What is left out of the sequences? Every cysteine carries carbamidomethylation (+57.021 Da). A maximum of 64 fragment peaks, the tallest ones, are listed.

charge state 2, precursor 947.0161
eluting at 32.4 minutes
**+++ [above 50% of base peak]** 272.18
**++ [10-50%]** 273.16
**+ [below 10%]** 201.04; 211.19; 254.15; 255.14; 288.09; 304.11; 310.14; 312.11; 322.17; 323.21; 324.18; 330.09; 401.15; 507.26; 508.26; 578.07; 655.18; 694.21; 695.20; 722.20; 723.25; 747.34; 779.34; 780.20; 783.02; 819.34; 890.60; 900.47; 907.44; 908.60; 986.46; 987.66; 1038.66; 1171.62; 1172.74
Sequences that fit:
- LSEAPSHGKPIILYDPR	99%
Precursor mass error: +1.1 ppm | Explained intensity: 62% | Bond coverage: 5 of 16 | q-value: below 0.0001 | Measured neutral mass: 1892.018 Da | Residues whose order the peaks leave open: L1-A4, P5-H7, P10-D15, P16-R17
Peak assignments:
272.18  y2
255.14  y2-NH3
747.34  y13++
907.44  b9
312.11  b3-H2O
1171.62  y10
722.20  b7
779.34  b8
723.25  b7 isotope

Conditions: The sample under study is from Bacillus subtilis subsp. subtilis NCIB 3610 = ATCC 6051 = DSM 10. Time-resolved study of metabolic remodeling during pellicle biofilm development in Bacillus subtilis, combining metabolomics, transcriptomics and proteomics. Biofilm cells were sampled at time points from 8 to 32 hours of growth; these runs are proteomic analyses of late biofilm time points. Sample conditions: strain: NCIB 3610; material: pellicle biofilm cells; time: 32 h. The protease here was trypsin. Fragmentation: HCD. MS2 resolution: low (0.5 m/z tolerance).